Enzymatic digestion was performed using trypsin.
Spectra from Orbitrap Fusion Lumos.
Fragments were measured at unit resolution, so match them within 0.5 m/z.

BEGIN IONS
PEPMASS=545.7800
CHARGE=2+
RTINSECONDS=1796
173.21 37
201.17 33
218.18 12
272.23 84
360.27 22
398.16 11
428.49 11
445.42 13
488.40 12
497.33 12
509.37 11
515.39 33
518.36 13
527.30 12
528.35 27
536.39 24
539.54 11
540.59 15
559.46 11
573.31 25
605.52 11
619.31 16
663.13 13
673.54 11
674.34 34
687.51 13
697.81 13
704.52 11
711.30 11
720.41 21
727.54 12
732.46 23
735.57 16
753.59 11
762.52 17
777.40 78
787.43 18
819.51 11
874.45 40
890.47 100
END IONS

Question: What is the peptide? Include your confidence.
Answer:
#1 TVLGFEGDPR - confident

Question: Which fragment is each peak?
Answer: 173.21 (a2), 201.17 (b2), 272.23 (y2), 518.36 (b5), 573.31 (y5), 704.52 (b7), 720.41 (y6), 777.40 (y7), 819.51 (b8), 890.47 (y8)

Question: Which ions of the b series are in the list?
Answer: b2, b5, b7 and b8.

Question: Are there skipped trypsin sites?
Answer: No site was missed.

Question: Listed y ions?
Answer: y2, y5, y6, y7 and y8.